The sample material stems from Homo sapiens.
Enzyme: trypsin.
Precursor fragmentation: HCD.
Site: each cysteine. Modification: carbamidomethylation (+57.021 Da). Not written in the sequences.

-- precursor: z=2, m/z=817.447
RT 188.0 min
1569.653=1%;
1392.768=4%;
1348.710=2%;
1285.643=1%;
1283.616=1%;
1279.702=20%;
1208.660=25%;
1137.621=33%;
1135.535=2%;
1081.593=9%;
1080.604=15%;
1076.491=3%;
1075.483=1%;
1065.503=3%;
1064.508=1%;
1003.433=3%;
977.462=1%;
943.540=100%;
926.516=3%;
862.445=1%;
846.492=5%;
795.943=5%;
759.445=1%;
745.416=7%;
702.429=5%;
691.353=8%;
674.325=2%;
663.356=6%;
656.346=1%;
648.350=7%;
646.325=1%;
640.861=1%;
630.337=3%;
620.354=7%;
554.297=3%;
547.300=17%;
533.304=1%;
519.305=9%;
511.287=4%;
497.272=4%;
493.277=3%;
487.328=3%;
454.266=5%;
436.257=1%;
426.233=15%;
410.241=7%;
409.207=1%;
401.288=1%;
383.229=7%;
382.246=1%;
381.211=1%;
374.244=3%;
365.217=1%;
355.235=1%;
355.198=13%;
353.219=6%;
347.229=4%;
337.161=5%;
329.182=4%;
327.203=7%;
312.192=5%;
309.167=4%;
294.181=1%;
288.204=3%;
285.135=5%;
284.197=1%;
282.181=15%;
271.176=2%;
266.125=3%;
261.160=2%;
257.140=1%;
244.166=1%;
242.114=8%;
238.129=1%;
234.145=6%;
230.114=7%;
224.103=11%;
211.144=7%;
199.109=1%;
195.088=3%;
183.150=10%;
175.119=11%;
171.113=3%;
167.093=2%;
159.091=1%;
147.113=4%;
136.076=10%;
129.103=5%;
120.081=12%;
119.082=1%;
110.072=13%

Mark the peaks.
175.119 = y1 +R, 288.204 = y2 +L, 401.288 = y3 +L, 759.445 = y6 +MNL, 846.492 = y7 +S, 943.540 = y8 +P, 1080.604 = y9 +H, 1137.621 = y10 +G, 1208.660 = y11 +A, 1279.702 = y12 +A, 1392.768 = y13 +I, 745.416 = y14(2+) +P, 242.114 = b2 +(carb)-TP, 355.198 = b3 +I, 426.233 = b4 +A, 497.272 = b5 +A, 554.297 = b6 +G, 691.353 = b7 +H, 271.176 = y2-NH3, 926.516 = y8-NH3, 224.103 = b2-H2O, 327.203 = a3, 663.356 = a7, 167.093 = internal GH-CO, 183.150 = internal PI-CO, 195.088 = internal GH, 211.144 = internal PI, 266.125 = internal AGH, 282.181 = internal PIA, 337.161 = internal AAGH, 353.219 = internal PIAA, 410.241 = internal PIAAG, 547.300 = internal PIAAGH, 656.346 = internal PSMNLL, 110.072 = Imm-H

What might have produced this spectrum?
(carb)-TPIAAGHPSMNLLLR [firm, 99%]